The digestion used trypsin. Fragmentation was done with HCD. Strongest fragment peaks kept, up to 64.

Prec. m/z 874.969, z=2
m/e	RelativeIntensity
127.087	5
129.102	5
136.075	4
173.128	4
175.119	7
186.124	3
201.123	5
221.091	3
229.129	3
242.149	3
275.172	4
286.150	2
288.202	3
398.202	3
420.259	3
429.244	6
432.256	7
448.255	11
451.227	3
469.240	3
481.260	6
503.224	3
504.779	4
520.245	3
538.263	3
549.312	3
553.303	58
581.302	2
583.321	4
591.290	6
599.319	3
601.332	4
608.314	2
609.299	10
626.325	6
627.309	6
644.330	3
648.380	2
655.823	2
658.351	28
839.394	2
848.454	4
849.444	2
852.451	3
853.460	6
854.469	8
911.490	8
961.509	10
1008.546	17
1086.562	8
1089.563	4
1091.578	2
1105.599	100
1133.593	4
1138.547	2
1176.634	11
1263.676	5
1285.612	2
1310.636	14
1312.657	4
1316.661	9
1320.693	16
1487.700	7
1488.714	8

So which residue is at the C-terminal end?
It is arginine (R).

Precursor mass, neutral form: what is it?
Applying (m/z − 1.00728) × 2 yields 1747.923 Da.

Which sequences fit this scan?
(+43.01)-SLGKGSAPPGPVPEGSIR - very strong

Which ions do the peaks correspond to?
1105.599 y11, 553.303 y11^2, 658.351 y6, 1008.546 y10, 1320.693 y14, 448.255 int(PPGPV), 1176.634 y12, 911.490 y9, 854.469 y8, 432.256 y4, 175.119 y1, 429.244 b4, 627.309 b7-NH3, 626.325 b7-H2O, 1263.676 y13, 201.123 int(SI), 173.128 int(SI-CO), 504.779 y10^2, 186.124 int(GK), 288.202 y2, 469.240 b5-NH3, 644.330 b7, 1091.578 b12

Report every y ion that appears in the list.
y1, y2, y4, y6, y8, y9, y10, y11, y12, y13 and y14.

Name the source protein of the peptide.
Glutathione S-transferase omega-1 (GSTO1, P78417), residues 8 to 25.

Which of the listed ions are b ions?
b4, b7 and b12.

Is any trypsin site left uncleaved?
1 found, after K4.